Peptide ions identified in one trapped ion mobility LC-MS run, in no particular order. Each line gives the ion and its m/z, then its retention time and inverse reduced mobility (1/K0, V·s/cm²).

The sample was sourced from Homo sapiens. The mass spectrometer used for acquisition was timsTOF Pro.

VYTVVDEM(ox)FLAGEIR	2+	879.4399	76.7	1.104
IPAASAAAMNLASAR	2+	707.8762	52.2	0.990
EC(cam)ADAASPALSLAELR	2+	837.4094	67.5	1.072
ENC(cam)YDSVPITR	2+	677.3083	39.7	0.956
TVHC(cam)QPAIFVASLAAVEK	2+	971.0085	70.2	1.199
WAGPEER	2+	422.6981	23.4	0.775
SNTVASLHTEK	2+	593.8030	17.1	0.941
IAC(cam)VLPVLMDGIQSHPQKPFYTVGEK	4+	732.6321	79.4	0.982
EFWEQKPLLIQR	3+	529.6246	61.1	0.817
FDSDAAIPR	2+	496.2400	37.3	0.837
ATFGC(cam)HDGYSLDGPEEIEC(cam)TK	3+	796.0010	52.3	0.926
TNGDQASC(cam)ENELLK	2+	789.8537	34.7	1.024
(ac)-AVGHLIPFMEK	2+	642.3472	31.6	0.979
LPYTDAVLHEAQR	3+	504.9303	49.3	0.879
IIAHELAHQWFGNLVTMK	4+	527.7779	72.0	0.817
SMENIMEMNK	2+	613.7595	46.9	0.912
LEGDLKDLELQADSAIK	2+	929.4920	67.0	1.162
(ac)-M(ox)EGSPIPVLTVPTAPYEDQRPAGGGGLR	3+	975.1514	82.4	1.028
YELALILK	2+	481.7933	70.0	0.844
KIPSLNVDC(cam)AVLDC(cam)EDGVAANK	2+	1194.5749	63.9	1.300
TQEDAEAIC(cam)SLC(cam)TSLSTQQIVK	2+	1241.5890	72.8	1.297
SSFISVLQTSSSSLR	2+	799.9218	72.3	1.074
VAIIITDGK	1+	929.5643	51.4	1.201
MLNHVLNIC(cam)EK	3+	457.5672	42.9	0.779
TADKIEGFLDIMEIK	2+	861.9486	85.7	1.107
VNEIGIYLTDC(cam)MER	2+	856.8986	72.4	1.091
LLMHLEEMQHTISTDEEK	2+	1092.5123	55.1	1.289
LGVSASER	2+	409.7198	20.6	0.762
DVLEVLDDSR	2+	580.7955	65.0	0.910
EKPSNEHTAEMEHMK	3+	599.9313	15.3	0.870
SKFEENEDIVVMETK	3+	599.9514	47.6	0.878
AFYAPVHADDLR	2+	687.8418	45.9	1.020
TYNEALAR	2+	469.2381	23.6	0.809
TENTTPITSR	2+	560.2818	21.4	0.882
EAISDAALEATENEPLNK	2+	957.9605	59.4	1.133
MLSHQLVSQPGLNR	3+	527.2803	38.8	0.831
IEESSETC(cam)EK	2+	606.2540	13.7	0.883
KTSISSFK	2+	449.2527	15.0	0.824
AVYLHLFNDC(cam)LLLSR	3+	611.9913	68.0	0.850
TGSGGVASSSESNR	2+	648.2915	3.0	0.911
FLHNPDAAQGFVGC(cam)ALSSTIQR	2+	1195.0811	68.6	1.302
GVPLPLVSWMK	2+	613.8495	89.6	0.916
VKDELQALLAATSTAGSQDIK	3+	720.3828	74.8	1.027
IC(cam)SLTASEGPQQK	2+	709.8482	30.1	1.002
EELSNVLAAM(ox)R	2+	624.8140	47.5	0.924
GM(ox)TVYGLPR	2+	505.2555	38.7	0.845
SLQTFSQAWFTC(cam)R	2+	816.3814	73.9	1.058
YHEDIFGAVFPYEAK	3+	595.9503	73.6	0.857
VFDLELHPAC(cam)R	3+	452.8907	51.9	0.817
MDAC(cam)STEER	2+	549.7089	15.3	0.860
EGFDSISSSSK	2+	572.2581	32.0	0.883
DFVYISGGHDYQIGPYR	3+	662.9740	65.1	0.850
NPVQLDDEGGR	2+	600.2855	29.3	0.904
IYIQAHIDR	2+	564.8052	34.7	0.925
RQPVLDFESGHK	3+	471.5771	29.3	0.783